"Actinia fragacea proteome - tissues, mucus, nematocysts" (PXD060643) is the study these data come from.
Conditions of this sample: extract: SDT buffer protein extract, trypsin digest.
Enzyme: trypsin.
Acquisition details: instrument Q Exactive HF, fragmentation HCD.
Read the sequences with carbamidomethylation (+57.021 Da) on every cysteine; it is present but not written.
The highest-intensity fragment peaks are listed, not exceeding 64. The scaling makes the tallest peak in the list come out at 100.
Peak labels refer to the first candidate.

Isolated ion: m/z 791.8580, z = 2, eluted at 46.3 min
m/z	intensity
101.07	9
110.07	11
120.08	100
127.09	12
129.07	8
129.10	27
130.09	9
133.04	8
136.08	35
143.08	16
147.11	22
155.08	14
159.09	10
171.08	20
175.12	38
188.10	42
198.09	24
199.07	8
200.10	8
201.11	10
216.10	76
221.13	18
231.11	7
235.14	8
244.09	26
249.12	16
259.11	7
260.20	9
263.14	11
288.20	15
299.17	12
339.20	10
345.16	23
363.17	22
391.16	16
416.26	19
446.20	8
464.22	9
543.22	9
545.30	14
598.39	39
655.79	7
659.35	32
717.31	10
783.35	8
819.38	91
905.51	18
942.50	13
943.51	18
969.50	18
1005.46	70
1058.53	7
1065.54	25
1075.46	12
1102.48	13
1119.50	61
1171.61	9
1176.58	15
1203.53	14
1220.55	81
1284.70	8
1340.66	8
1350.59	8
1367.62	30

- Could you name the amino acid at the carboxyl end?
  The residue is arginine (R).

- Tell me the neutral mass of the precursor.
  1581.701 Da, which is the difference m/z − 1.00728 multiplied by 2.

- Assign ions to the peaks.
  101.07 (Imm-Q) | 120.08 (Imm-F) | 133.04 (Imm-C(cam)) | 159.09 (Imm-W) | 175.12 (y1) | 188.10 (a2) | 198.09 (b2-H2O) | 199.07 (b2-NH3) | 216.10 (b2) | 221.13 (int(TF-CO)) | 231.11 (int(TF-H2O)) | 244.09 (int(NE)) | 249.12 (int(TF)) | 288.20 (y2) | 345.16 (b3-H2O) | 363.17 (b3) | 416.26 (y3) | 446.20 (b4-H2O) | 464.22 (b4) | 545.30 (y4) | 659.35 (y5) | 783.35 (prec-NH3^2) | 819.38 (y6) | 1005.46 (y7) | 1102.48 (y8-NH3) | 1119.50 (y8) | 1203.53 (y9-NH3) | 1220.55 (y9) | 1350.59 (y10-NH3) | 1367.62 (y10)

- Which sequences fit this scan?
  {"NTFTNWCNEQLR": "99%"}

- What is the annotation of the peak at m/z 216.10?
  That's b2 at m/z 216.10, in other words the first 2 residues (NT), charge 1+.

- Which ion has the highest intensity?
  The peak at m/z 120.08 is assigned to Imm-F, which represents the immonium ion of phenylalanine.

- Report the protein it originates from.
  Filamin-A-like (LOC116303125, A0A6P8IN39, Actinia tenebrosa), residues 49 to 60.